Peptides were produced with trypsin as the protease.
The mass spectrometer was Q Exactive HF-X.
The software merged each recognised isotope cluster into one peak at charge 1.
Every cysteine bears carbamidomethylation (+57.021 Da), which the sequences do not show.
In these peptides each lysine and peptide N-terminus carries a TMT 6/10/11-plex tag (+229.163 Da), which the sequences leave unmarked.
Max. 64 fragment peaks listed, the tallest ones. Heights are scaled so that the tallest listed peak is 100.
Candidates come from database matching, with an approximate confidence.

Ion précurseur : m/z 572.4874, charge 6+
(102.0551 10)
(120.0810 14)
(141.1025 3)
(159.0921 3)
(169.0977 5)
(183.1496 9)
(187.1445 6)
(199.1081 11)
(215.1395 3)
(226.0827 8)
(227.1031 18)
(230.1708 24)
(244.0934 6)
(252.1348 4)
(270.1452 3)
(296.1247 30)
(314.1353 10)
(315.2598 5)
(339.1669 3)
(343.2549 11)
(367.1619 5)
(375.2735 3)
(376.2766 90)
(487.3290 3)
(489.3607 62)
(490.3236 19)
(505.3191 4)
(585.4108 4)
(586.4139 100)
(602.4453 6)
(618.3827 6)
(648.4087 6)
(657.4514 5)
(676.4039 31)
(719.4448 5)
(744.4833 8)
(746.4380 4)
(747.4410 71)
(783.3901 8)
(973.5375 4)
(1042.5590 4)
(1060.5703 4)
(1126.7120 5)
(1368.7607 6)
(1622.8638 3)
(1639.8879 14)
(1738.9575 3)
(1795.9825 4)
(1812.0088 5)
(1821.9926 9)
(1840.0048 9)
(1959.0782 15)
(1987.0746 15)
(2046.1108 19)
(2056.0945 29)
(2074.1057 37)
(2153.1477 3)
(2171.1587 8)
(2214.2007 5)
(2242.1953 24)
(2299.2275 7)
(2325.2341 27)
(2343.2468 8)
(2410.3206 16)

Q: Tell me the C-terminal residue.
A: It is lysine (K).

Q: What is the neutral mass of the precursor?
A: 3428.881 Da, obtained as 6 × (m/z − 1.00728).

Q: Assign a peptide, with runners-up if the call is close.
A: FYQDLKDRDVTFSPATIENELIK (secure, 99%)

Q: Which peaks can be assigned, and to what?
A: 376.2766: y1; 489.3607: y2; 602.4453: y3; 783.3901: b4; 1368.7607: b7; 1639.8879: b9; 1738.9575: b10; 1840.0048: b11; 1987.0746: b12; 2074.1057: b13; 2171.1587: b14; 2242.1953: b15; 2343.2468: b16; 1622.8638: b9-NH3; 1821.9926: b11-H2O; 2056.0945: b13-H2O; 2153.1477: b14-H2O; 2325.2341: b16-H2O; 1812.0088: a11; 1959.0782: a12; 2046.1108: a13; 2214.2007: a15; 141.1025: internal-PA-CO; 169.0977: internal-PA; 187.1445: internal-TI-CO; 215.1395: internal-TI; 244.0934: internal-QD; 252.1348: internal-PAT-H2O; 270.1452: internal-PAT; 102.0551: imm. E; 120.0810: imm. F; 230.1708: intact tag

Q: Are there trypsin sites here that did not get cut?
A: 2 in total, after K6 and R8.

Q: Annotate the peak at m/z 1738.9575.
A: m/z 1738.9575 is labelled b10, which refers to the first 10 residues (FYQDLKDRDV), charge 1+.

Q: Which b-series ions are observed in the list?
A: b4, b7, b9, b10, b11, b12, b13, b14, b15 and b16.

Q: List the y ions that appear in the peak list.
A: y1, y2 and y3.